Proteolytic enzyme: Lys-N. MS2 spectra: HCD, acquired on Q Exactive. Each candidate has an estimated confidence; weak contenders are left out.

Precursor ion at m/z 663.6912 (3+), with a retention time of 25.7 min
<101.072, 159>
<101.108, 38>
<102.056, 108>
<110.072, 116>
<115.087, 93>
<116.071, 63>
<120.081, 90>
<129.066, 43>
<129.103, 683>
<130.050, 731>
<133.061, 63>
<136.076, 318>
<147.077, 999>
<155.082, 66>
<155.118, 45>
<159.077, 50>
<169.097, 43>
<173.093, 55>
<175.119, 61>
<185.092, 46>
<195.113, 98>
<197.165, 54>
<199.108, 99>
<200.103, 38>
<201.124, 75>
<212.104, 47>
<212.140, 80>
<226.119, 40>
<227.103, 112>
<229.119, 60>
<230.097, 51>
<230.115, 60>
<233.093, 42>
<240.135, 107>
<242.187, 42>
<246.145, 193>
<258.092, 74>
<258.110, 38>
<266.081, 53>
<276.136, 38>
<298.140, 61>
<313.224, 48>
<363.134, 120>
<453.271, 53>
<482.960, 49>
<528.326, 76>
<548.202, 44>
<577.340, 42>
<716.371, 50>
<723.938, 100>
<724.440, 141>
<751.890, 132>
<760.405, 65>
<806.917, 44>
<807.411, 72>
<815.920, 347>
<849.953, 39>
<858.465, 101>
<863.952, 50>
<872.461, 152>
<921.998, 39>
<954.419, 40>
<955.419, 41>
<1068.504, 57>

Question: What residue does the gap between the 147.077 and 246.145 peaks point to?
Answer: The difference is 99.068, which corresponds to valine (V), residue mass 99.068.

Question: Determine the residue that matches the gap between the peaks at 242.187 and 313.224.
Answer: Delta = 71.037; match: alanine (A) (residue mass 71.037).

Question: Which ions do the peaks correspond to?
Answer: y1 at 147.08 | y2 at 246.15 | b2 at 242.19 | b3 at 313.22 | b5 at 577.34 | b12++ at 716.37 | b13++ at 751.89 | b14++ at 815.92 | b15++ at 872.46 | b16++ at 922.00 | y1-H2O at 129.07 | y1-NH3 at 130.05 | y2-NH3 at 229.12 | b14-H2O++ at 806.92 | b14-NH3++ at 807.41 | b15-NH3++ at 863.95 | a1 at 101.11 | int(AT-H2O) at 155.08 | int(AT) at 173.09 | int(QA) at 200.10 | int(QE-CO) at 230.12 | int(QE) at 258.11 | imm(Q) at 101.07 | imm(E) at 102.06 | imm(Y) at 136.08

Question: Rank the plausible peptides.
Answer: KLATYQEGQQRQAQLVQ
Confidence: near certain

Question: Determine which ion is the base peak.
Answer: At m/z 147.077 the ion is y1, which denotes the last residue (Q), charge 1+.